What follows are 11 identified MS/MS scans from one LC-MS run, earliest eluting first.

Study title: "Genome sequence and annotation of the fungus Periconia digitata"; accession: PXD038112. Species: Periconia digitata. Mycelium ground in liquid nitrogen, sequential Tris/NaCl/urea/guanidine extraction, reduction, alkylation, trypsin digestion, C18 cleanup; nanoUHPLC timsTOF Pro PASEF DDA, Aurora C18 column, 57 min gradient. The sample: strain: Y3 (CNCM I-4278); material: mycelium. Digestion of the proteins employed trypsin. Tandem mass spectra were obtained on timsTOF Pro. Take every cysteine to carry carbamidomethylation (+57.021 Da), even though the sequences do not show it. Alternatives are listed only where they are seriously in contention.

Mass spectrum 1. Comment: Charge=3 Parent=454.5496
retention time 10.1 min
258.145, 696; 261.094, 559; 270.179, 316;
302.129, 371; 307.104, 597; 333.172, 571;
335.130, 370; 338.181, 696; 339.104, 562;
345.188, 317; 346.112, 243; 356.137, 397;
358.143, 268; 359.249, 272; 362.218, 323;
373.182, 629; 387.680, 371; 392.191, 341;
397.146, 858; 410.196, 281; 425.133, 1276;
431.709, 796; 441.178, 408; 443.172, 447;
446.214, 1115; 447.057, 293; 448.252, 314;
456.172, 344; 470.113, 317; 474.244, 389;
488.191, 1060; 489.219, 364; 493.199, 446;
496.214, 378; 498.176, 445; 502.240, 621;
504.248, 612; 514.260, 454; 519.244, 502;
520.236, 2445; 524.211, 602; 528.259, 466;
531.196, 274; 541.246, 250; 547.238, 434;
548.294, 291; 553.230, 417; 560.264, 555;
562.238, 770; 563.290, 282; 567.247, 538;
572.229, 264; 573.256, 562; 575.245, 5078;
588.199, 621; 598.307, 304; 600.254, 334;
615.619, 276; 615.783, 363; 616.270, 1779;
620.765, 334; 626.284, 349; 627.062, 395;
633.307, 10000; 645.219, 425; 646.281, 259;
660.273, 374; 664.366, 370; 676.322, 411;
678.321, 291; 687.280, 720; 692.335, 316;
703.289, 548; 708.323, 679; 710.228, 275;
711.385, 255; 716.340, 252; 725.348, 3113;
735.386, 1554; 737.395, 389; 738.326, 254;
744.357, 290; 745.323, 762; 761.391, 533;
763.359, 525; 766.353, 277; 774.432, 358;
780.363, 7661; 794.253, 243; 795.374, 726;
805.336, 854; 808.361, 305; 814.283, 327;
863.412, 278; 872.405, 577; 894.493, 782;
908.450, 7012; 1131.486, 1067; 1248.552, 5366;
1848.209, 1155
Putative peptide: IVGDDHYNTATR, confident, 99%
Modified residues: none
Mass error: -7.5 ppm
Share of listed intensity explained: 20%
Peak identities:
  1248.55 y11
  575.25 y10(2+)
  725.35 y6
  616.27 y11-NH3(2+)
  431.71 y7(2+)
  708.32 y6-NH3
  489.22 y8(2+)
  270.18 b3
  448.25 y4

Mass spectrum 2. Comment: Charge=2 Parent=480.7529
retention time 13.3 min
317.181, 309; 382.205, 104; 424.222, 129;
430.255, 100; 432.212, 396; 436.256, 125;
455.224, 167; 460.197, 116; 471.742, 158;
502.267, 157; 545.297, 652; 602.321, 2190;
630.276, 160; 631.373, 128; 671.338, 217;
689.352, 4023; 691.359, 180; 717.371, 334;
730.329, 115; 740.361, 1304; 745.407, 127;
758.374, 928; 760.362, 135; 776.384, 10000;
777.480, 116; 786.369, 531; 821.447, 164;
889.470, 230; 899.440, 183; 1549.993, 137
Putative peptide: ALSSGLDAAR, confident, 99%
Modified residues: none
Mass error: -12.9 ppm
Share of listed intensity explained: 79%
Peak identities:
  776.38 y8
  689.35 y7
  602.32 y6
  758.37 y8-H2O
  545.30 y5
  432.21 y4
  889.47 y9
  671.34 y7-H2O

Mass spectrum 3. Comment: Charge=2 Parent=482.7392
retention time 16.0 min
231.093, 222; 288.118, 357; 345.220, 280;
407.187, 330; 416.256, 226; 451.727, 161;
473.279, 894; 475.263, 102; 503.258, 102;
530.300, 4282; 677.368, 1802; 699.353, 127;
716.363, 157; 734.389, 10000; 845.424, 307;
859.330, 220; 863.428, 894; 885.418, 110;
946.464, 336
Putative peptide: TEGFGGAIGR, confident, 99%
Modified residues: none
Mass error: -14.0 ppm
Share of listed intensity explained: 92%
Peak identities:
  734.39 y8
  530.30 y6
  677.37 y7
  473.28 y5
  863.43 y9
  288.12 b3
  845.42 y9-H2O
  345.22 y3
  416.26 y4
  231.09 b2

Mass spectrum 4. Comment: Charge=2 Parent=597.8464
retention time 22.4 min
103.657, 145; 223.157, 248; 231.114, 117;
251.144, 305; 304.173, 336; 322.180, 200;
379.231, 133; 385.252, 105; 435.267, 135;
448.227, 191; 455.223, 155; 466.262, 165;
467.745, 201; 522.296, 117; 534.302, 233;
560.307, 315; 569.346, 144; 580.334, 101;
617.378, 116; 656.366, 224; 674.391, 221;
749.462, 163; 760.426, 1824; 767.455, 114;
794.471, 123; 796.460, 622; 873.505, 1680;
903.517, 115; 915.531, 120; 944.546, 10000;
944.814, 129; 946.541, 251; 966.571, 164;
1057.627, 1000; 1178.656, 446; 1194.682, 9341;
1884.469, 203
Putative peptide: HIAISLINSAR, confident, 99%
Modified residues: none
Mass error: -8.2 ppm
Share of listed intensity explained: 86%
Peak identities:
  944.55 y9
  1194.68 precursor
  760.43 y7
  873.51 y8
  1057.63 y10
  304.17 b3-H2O
  560.31 y5
  251.14 b2
  223.16 a2
  656.37 y6-NH3
  322.18 b3
  466.26 b9-H2O(2+)
  435.27 b4
  522.30 b5
  617.38 b6-H2O

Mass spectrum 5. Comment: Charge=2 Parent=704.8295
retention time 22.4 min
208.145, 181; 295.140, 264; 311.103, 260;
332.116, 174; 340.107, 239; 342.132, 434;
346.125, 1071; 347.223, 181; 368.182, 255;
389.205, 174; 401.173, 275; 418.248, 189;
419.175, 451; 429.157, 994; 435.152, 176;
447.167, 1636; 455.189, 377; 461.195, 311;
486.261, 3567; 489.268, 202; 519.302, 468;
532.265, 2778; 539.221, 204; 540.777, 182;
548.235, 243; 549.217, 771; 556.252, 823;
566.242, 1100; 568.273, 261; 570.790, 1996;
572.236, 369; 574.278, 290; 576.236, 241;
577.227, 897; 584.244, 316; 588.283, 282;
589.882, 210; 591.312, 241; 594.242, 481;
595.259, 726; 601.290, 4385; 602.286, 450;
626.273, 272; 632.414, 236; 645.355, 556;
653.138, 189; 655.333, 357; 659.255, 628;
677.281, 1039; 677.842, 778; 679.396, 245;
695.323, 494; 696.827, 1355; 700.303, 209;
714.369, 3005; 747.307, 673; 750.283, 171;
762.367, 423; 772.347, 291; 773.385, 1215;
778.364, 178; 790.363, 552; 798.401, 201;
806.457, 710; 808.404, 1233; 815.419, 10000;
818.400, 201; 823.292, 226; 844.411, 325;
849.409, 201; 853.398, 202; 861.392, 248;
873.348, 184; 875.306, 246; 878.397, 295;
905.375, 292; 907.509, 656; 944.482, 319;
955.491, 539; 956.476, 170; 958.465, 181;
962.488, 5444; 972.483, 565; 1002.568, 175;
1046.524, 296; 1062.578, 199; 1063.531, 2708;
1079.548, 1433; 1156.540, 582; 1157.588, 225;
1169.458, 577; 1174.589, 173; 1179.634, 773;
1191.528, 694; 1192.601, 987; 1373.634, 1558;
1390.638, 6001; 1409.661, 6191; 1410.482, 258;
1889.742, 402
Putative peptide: SEETFTIDPNGAK, confident, 99%
Modified residues: none
Mass error: -5.2 ppm
Share of listed intensity explained: 49%
Peak identities:
  815.42 y8
  962.49 y9
  601.29 y6
  486.26 y5
  714.37 y7
  532.27 y10(2+)
  1063.53 y10
  447.17 b4
  566.24 a5
  346.13 b3
  677.28 b6-H2O
  429.16 b4-H2O
  1192.60 y11
  1191.53 b11
  790.36 b7-H2O
  594.24 b5
  419.18 a4
  944.48 y9-H2O
  1046.52 y10-NH3
  905.38 b8-H2O
  588.28 y11-NH3(2+)
  576.24 b5-H2O
  798.40 y8-NH3
  389.21 y4
  1174.59 y11-H2O

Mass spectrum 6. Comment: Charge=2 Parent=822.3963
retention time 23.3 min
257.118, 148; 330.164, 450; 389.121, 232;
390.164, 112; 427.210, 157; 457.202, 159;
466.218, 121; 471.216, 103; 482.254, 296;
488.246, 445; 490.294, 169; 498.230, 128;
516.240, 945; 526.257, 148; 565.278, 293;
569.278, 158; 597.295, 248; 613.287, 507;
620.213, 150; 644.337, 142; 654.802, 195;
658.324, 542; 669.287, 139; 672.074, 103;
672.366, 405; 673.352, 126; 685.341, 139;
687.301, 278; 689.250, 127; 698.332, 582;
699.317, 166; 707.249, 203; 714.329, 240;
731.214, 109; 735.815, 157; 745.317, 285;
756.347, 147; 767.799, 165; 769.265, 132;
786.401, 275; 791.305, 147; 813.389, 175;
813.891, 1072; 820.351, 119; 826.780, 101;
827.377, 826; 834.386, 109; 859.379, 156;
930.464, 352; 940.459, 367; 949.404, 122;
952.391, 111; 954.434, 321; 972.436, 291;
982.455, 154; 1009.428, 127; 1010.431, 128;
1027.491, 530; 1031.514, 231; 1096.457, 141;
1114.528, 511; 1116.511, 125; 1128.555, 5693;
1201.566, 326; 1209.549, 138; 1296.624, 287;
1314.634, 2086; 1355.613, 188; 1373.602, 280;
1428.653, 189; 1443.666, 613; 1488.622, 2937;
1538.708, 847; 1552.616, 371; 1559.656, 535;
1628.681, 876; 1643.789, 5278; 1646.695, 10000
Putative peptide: SIEWPTGSNPGGSQVK, probable, 90%
Modified residues: none
Mass error: -10.4 ppm
Share of listed intensity explained: 43%
Peak identities:
  1128.56 y12
  1643.79 precursor
  1314.63 y13
  813.89 precursor-NH3(2+)
  516.24 b4
  1443.67 y14
  613.29 b5
  330.16 b3
  488.25 a4
  672.37 y7
  930.46 y10
  954.43 b9-H2O
  972.44 b9
  1296.62 y13-H2O
  786.40 y8
  714.33 b6
  1031.51 y11
  813.39 precursor-H2O(2+)
  457.20 int(PTGSN)
  526.26 int(PGGSQV)
  498.23 b4-H2O

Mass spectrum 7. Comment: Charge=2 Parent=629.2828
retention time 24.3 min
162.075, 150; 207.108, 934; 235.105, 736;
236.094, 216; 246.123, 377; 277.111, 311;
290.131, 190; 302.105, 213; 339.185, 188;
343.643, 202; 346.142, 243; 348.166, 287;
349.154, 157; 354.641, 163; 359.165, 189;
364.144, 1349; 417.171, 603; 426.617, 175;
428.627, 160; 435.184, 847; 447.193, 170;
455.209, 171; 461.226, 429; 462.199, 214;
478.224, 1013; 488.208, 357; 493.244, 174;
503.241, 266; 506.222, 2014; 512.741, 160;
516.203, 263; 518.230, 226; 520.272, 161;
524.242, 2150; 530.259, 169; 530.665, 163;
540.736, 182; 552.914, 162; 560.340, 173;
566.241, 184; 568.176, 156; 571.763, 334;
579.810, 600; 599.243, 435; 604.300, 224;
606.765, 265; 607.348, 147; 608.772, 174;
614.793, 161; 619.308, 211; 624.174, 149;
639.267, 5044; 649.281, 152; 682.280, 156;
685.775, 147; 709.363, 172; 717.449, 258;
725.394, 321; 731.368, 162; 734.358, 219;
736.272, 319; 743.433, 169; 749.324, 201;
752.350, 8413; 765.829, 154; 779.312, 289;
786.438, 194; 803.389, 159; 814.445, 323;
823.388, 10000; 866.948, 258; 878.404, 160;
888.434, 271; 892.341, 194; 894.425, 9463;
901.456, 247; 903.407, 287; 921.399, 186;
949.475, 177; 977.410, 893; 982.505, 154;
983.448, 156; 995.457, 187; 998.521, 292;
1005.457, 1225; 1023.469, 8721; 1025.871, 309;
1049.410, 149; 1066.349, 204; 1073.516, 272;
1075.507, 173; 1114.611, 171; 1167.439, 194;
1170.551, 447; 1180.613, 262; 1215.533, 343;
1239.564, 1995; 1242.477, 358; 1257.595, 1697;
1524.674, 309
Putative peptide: SFEAAIDGEYR, confident, 99%
Modified residues: none
Mass error: -12.9 ppm
Share of listed intensity explained: 71%
Peak identities:
  823.39 y7
  894.43 y8
  1023.47 y9
  752.35 y6
  639.27 y5
  524.24 y4
  506.22 b5
  364.14 b3
  1005.46 y9-H2O
  478.22 a5
  207.11 a2
  435.18 b4
  235.11 b2
  417.17 b4-H2O
  1170.55 y10
  488.21 b5-H2O
  346.14 b3-H2O
  619.31 b6

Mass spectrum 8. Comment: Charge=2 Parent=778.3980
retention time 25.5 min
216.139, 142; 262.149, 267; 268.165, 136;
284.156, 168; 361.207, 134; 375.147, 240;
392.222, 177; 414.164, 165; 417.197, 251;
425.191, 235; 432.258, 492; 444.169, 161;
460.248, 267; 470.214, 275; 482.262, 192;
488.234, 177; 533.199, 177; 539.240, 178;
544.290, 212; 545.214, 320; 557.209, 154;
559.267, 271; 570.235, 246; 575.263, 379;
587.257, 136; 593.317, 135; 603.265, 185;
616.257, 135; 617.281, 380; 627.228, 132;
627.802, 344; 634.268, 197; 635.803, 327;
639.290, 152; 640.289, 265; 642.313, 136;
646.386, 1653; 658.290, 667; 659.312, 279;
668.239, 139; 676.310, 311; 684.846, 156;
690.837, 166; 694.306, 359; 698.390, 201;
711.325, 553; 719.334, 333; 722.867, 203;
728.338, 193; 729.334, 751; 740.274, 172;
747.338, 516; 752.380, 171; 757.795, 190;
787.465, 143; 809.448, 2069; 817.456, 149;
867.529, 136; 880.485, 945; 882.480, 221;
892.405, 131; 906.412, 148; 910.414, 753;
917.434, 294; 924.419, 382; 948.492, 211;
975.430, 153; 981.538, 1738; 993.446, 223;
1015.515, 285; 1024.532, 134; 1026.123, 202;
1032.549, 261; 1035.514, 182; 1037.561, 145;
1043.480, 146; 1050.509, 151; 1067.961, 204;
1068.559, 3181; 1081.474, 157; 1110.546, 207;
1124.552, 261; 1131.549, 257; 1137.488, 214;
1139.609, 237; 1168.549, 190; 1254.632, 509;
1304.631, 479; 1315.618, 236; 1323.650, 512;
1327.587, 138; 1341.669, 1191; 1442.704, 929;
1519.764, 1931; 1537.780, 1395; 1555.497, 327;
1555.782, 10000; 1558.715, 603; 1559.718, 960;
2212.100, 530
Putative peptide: ITSDASTAYTLAVSR, confident, 99%
Modified residues: none
Mass error: -4.8 ppm
Share of listed intensity explained: 58%
Peak identities:
  1555.78 precursor
  1068.56 y10
  809.45 y7
  981.54 y9
  646.39 y6
  1341.67 y13
  880.49 y8
  1442.70 y14
  910.41 b9
  729.33 b8-H2O
  747.34 b8
  1323.65 y13-H2O
  1254.63 y12
  432.26 y4
  575.26 b6
  676.31 b7
  262.15 y2
  1124.55 b11
  417.20 b4
  375.15 int(TSDA)
  1139.61 y11
  993.45 b10-H2O
  482.26 y9-H2O(2+)
  488.23 b5
  284.16 b3-H2O
  892.41 b9-H2O

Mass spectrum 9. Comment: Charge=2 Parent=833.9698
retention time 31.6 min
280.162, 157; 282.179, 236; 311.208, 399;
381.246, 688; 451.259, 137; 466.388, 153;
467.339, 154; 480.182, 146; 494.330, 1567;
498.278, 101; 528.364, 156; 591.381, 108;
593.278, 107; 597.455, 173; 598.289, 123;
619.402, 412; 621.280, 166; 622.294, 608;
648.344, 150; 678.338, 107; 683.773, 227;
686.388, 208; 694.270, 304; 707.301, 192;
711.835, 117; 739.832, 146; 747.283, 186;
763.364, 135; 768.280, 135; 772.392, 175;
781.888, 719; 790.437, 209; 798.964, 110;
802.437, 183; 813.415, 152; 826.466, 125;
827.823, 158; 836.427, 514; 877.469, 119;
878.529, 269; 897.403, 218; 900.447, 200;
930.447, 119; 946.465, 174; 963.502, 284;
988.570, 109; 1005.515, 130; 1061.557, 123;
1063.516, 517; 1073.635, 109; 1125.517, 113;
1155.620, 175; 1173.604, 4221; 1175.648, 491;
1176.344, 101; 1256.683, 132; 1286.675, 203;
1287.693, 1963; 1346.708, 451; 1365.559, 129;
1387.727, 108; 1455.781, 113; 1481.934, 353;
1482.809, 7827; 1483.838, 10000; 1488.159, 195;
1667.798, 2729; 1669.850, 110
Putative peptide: AIPVLPAQSLTVDSQK, confident, 99%
Modified residues: none
Mass error: -3.1 ppm
Share of listed intensity explained: 37%
Peak identities:
  1482.81 y14
  1173.60 y11
  494.33 b5
  381.25 b4
  282.18 b3
  1286.68 y12
  1005.52 y9
  877.47 y8
  1073.64 b11-H2O
  591.38 b6

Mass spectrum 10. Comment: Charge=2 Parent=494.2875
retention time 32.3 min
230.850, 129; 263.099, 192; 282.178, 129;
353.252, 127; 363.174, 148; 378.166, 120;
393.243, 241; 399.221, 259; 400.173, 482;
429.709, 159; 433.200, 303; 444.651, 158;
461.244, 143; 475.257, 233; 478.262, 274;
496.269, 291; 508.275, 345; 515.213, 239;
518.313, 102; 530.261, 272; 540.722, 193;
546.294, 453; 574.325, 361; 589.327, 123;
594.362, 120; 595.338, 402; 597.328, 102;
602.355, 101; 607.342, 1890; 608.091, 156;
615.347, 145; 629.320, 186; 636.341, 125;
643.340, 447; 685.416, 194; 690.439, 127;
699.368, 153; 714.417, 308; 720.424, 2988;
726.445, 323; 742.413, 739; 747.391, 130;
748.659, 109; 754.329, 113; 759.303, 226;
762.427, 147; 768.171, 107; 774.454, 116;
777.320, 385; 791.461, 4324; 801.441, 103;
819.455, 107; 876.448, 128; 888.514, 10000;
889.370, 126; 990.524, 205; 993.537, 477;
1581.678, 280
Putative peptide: VPAIVDFVK, probable, 90%
Modified residues: none
Mass error: -19.8 ppm
Share of listed intensity explained: 72%
Peak identities:
  888.51 y8
  791.46 y7
  720.42 y6
  607.34 y5
  742.41 b7
  643.34 int(PAIVDF)
  595.34 b6
  508.28 y4
  714.42 a7
  399.22 int(AIVD)
  393.24 y3
  263.10 int(DF)
  282.18 int(PAI)
  589.33 y5-H2O

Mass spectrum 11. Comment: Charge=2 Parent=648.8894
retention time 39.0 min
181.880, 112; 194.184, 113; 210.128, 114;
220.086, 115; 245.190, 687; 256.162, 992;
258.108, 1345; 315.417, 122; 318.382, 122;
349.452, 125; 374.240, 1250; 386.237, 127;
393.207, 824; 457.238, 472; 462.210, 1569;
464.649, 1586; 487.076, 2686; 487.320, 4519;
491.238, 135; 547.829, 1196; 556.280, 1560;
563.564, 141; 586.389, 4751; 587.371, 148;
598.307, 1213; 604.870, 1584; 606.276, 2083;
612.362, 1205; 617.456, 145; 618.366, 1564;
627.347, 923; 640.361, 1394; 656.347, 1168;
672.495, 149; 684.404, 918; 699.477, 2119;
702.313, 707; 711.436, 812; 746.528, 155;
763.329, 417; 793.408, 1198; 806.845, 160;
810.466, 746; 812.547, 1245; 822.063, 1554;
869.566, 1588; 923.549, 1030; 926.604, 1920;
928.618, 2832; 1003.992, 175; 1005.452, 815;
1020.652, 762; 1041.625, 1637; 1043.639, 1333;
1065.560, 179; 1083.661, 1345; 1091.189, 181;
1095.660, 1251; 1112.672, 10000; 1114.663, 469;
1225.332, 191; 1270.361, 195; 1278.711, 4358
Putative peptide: ALADGGLLVLLGGK, confident, 99%
Modified residues: none
Mass error: -13.1 ppm
Share of listed intensity explained: 48%
Peak identities:
  1112.67 y12
  586.39 y6
  487.32 y5
  699.48 y7
  926.60 y10
  1041.63 y11
  869.57 y9
  604.87 y13-NH3(2+)
  1095.66 y12-NH3
  374.24 y4
  812.55 y8
  598.31 b7
  547.83 y12-H2O(2+)
  923.55 b10
  256.16 b3
  810.47 b9